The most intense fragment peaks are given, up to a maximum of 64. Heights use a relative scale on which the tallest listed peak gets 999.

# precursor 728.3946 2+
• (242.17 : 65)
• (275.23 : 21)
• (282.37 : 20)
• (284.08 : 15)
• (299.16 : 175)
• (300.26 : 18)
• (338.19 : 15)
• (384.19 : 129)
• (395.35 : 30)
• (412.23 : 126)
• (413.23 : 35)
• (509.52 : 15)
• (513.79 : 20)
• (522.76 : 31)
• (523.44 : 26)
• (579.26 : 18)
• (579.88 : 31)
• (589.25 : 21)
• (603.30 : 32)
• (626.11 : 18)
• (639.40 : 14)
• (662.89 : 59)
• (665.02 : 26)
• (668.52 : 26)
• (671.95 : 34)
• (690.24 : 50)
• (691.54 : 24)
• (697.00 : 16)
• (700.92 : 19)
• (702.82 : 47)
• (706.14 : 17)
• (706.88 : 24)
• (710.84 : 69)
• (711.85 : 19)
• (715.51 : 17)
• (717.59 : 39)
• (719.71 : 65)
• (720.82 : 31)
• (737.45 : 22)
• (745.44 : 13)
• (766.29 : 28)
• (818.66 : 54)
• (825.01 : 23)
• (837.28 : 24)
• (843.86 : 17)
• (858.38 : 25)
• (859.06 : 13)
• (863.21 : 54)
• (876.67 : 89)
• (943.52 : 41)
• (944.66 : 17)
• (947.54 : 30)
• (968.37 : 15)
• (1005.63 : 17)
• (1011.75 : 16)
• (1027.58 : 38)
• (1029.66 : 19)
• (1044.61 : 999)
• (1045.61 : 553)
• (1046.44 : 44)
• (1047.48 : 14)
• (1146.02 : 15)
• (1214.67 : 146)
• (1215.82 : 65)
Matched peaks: 275.23 y2; 603.30 y5; 717.59 y6; 818.66 y7; 947.54 y8; 1044.61 y9; 522.76 y9 2+; 1214.67 y11; 671.95 y12 2+; 242.17 b2; 299.16 b3; 412.23 b4; 1027.58 y9-NH3; 395.35 b4-NH3; 384.19 a4; 413.23 b4 isotope; 1045.61 y9 isotope; 1215.82 y11 isotope
Interpretation: IQGLPETNTQVQK
Reliability: 0.99
Modified residues: none
Chemical formula: C62H106N18O22
Precursor error: +1.2 ppm
Matched intensity: 68%
Bond coverage: 9 of 12
Residues the ladder does not order: T9-V11, Q12-K13

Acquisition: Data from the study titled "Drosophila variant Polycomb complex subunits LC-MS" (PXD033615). The sample under study is from Drosophila melanogaster. The sample: material: embryo nuclear extract; time: 12 to 24 h embryos; treatment: bait Jarid2; genotype: BioTAP-tagged transgenic line; method: BioTAP-XL affinity purification. Proteolysis was carried out with trypsin. The data were collected using CID fragmentation. The fragment scans are low resolution (about ±0.5 m/z).